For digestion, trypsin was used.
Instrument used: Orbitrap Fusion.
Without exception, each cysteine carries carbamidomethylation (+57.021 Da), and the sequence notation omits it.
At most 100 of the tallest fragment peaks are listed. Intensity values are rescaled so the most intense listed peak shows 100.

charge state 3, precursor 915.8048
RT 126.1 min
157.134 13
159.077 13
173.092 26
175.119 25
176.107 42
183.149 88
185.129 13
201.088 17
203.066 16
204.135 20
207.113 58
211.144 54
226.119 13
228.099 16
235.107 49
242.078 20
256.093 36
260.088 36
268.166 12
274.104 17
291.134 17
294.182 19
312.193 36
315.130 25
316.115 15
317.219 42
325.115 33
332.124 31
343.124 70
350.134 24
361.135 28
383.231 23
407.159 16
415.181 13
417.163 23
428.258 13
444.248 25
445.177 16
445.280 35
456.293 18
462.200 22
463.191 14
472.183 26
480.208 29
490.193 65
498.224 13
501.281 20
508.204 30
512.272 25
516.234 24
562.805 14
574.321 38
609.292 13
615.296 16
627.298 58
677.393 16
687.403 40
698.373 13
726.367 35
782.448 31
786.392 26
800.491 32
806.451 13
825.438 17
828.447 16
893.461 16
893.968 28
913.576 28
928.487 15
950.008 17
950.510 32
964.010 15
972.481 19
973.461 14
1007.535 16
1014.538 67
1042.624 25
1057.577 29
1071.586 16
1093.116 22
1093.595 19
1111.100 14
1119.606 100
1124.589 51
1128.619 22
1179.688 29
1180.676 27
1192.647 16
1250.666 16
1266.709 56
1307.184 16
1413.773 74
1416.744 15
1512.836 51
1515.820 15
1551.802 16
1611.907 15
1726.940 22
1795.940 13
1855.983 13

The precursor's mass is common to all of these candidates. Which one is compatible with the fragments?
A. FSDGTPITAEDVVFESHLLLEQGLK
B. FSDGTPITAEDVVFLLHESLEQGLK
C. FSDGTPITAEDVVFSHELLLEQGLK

Final answer: C, FSDGTPITAEDVVFSHELLLEQGLK.

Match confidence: high, 99%
Matched peaks:
| m/z | ion |
|---|---|
| 207.113 | a2 |
| 235.107 | b2 |
| 242.078 | internal SDG-H2O |
| 256.093 | internal DGT-H2O |
| 260.088 | internal SDG |
| 274.104 | internal DGT |
| 294.182 | internal TPI-H2O |
| 312.193 | internal TPI |
| 315.130 | internal EQG |
| 316.115 | internal AED |
| 317.219 | y3 |
| 332.124 | b3-H2O |
| 350.134 | b3 |
| 361.135 | internal SDGT |
| 383.231 | internal PITA |
| 407.159 | b4 |
| 415.181 | internal AEDV |
| 417.163 | internal TAED |
| 428.258 | y4-NH3 |
| 445.280 | y4 |
| 480.208 | a5 |
| 490.193 | b5-H2O |
| 508.204 | b5 |
| 512.272 | internal PITAE |
| 574.321 | y5 |
| 627.298 | internal PITAED |
| 687.403 | y6 |
| 698.373 | y12-H2O++ |
| 800.491 | y7 |
| 806.451 | y14++ |
| 913.576 | y8 |
| 928.487 | y16++ |
| 964.010 | y17++ |
| 973.461 | b18++ |
| 1014.538 | y18++ |
| 1042.624 | y9 |
| 1111.100 | y20-NH3++ |
| 1119.606 | y20++ |
| 1179.688 | y10 |
| 1266.709 | y11 |
| 1413.773 | y12 |
| 1512.836 | y13 |
| 1611.907 | y14 |
| 1726.940 | y15 |
| 1855.983 | y16 |